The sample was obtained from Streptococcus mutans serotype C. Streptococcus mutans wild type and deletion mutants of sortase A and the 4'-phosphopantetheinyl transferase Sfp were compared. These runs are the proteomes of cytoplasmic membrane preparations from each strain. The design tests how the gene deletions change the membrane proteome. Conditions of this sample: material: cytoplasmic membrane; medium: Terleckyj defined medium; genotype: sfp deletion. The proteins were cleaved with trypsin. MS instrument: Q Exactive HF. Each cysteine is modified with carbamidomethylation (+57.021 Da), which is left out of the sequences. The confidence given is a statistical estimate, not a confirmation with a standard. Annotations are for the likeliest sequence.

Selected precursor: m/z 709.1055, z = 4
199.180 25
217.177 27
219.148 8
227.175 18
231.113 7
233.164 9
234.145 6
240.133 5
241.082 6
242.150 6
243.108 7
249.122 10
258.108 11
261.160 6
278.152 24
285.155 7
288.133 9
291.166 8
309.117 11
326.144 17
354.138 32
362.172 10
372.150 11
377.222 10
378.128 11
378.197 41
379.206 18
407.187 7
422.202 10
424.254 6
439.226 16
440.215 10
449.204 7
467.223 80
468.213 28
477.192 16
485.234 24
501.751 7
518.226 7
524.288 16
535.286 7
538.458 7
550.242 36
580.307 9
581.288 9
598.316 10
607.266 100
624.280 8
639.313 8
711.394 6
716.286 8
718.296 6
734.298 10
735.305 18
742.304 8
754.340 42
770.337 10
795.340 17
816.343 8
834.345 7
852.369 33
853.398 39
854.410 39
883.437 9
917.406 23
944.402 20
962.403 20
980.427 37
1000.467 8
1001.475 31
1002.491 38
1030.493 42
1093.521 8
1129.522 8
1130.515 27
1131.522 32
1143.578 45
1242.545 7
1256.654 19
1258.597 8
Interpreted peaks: 234.145: y(2) | 242.150: internal-LGA | 243.108: internal-AGN | 258.108: b(3) | 285.155: internal-GNI | 291.166: y(3) | 354.138: b(4)-H2O | 372.150: b(4) | 378.197: y(4) | 379.206: internal-IHQ | 467.223: b(5)-H2O | 468.213: b(5)-NH3 | 485.234: b(5) | 550.242: y(6) | 580.307: b(6)-H2O | 581.288: b(6)-NH3 | 598.316: b(6) | 607.266: y(7) | 711.394: b(7) | 795.340: y(9) | 834.345: y(10)-H2O | 852.369: y(10) | 962.403: y(12)-H2O | 980.427: y(12) | 1093.521: y(13)
Candidate: EAGNIILFFDEIHQILGAGSTGGDSGSK
Estimated probability: 99%
Runners-up: none
Chemical formula: C124H193N33O43; Theoretical neutral mass: 2832.3930 Da; Mass error: -0.0 ppm; Explained intensity: 40%; Bonds covered: 14 of 27; Species: Streptococcus mutans; Order not fixed by the main ion series: E1-G3, F8-I15, G17-A18, S20-T21, G23-D24, S27-K28
Looks chimeric with: GTFTESEIQEFVDDFVMK [z=3] - 278.152: y(2) | 377.222: y(3) | 524.288: y(4) | 639.313: y(5) | 754.340: y(6) | 1129.522: y(9)